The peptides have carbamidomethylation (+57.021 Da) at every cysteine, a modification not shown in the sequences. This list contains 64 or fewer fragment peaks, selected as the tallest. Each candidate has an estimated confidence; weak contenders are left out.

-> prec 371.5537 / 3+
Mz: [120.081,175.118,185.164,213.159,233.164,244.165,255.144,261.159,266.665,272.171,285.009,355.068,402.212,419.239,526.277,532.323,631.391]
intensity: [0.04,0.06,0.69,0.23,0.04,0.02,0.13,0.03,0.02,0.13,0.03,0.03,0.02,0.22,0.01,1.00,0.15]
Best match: GHTVTFLIPK (30%); GHTVTFLLPK (30%); other (40%)
Leucine and isoleucine cannot be told apart here.
Measured neutral mass: 1111.639 Da
Labelled peaks, assuming the first: 120.081 immonium F, 244.165 y2

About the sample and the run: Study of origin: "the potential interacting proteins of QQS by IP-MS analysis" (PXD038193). Sample origin: Arabidopsis thaliana. The digesting enzyme was trypsin. Fragmentation was carried out by HCD, with LTQ as the instrument.